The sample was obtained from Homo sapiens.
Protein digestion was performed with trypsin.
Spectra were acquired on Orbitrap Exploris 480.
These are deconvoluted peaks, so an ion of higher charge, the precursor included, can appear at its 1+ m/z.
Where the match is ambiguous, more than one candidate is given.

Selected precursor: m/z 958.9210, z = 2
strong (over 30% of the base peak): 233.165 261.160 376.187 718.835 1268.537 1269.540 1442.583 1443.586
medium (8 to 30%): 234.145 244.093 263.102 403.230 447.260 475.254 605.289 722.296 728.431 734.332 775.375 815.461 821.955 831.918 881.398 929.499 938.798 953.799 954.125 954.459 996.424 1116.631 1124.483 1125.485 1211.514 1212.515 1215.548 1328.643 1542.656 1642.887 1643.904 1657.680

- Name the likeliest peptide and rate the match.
  LFDVC(pam)GSQDFESDLDR - 0.90

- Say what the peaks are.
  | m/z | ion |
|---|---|
| 233.165 | a2+ |
| 244.093 | internal QD |
| 261.160 | b2+ |
| 263.102 | internal FD |
| 376.187 | b3+ |
| 403.230 | y3+ |
| 447.260 | a4+ |
| 475.254 | b4+ |
| 605.289 | y5+ |
| 734.332 | y6+ |
| 881.398 | y7+ |
| 996.424 | y8+ |
| 1124.483 | y9+ |
| 1125.485 | y9+ iso1 |
| 1211.514 | y10+ |
| 1268.537 | y11+ |
| 1269.540 | y11+ iso1 |
| 1442.583 | y12+ |